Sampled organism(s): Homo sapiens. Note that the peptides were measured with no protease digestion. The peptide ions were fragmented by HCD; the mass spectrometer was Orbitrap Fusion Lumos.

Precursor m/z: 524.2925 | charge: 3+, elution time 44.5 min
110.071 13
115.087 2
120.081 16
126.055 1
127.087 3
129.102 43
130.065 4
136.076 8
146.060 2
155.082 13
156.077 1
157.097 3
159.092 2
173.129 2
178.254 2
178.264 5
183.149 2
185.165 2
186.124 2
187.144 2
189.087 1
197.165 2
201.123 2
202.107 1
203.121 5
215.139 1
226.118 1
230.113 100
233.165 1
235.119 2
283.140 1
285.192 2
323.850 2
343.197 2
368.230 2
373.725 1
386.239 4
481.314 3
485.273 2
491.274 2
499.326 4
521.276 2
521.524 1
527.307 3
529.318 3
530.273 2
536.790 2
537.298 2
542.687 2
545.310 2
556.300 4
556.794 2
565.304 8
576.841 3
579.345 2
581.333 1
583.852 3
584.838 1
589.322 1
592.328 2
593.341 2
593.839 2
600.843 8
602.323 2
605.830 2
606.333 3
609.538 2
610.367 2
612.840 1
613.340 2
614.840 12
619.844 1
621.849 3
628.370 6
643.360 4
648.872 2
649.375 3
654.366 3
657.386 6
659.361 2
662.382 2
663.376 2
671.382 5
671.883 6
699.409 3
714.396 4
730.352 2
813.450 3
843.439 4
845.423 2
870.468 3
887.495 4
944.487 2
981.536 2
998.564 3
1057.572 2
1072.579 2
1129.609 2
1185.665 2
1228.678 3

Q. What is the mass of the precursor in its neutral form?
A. Applying (m/z − 1.00728) × 3 yields 1569.856 Da.

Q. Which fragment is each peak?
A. 230.113 = y3 +PGG | 343.197 = y4 +I | 157.097 = b2 +GV | 285.192 = b3 +K | 386.239 = b4 +T | 499.326 = b5 +I | 628.370 = b6 +E | 699.409 = b7 +A | 813.450 = b8 +N | 870.468 = b9 +G | 998.564 = b10 +K | 1129.609 = b11 +M | 565.304 = b11++ | 1228.678 = b12 +V | 614.840 = b12++ | 671.382 = b13++ +I | 368.230 = b4-H2O | 481.314 = b5-H2O | 610.367 = b6-H2O | 981.536 = b10-NH3 | 491.274 = b10-NH3++ | 556.300 = b11-H2O++ | 556.794 = b11-NH3++ | 605.830 = b12-H2O++ | 606.333 = b12-NH3++ | 662.382 = b13-H2O++ | 129.102 = a2 | 127.087 = int PG-CO | 155.082 = int PG | 186.124 = int GK | 187.144 = int TI-CO | 215.139 = int TI | 671.883 = b13++ isotope

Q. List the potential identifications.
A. GVKTIEANGKMVIPGG
Conf.: high, 99%